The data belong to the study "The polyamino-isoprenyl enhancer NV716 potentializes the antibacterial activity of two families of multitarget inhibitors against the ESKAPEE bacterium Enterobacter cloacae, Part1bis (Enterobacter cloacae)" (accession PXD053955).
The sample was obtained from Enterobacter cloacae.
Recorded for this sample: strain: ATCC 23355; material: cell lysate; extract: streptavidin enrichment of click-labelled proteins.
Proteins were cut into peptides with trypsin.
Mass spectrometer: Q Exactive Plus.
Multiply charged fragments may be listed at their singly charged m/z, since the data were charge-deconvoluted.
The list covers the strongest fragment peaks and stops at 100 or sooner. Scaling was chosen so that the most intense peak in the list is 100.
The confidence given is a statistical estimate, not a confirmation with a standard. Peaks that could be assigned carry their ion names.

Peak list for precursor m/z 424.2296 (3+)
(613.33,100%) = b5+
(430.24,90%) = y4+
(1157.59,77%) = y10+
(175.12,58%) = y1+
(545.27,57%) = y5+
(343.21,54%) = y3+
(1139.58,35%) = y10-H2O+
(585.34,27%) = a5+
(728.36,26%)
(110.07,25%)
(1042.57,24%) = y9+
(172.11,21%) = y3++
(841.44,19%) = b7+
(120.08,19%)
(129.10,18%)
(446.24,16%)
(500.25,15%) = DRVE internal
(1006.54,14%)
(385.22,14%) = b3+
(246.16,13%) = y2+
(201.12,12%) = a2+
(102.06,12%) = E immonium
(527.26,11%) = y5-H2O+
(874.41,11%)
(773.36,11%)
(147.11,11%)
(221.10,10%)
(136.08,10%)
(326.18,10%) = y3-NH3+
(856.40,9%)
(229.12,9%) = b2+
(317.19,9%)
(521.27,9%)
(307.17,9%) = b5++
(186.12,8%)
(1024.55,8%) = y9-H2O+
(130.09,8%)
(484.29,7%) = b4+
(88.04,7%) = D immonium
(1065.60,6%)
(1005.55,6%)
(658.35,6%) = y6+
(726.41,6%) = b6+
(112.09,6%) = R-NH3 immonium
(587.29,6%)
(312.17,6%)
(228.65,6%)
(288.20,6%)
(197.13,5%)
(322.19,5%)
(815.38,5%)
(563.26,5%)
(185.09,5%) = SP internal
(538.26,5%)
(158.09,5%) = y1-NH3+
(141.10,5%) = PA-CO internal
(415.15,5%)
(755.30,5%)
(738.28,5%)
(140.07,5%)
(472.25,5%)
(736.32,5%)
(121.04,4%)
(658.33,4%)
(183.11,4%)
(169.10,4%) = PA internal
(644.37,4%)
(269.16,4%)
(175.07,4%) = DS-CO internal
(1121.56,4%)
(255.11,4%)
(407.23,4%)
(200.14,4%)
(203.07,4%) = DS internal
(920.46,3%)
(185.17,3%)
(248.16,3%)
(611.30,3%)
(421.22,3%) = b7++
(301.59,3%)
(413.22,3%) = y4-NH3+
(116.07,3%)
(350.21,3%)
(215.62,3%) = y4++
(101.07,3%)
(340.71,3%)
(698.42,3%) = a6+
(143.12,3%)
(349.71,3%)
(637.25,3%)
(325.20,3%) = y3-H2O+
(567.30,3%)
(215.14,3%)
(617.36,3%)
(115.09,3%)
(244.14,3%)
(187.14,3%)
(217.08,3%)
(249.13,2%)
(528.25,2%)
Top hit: IDRVEIDSPAR
How sure: almost certain
Mods: none
Elemental formula: C53H91N17O19
Monoisotopic mass: 1269.6677 Da
Share of listed intensity explained: 65%
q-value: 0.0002
Precursor neutral mass: 1269.667 Da
Order taken from the database: none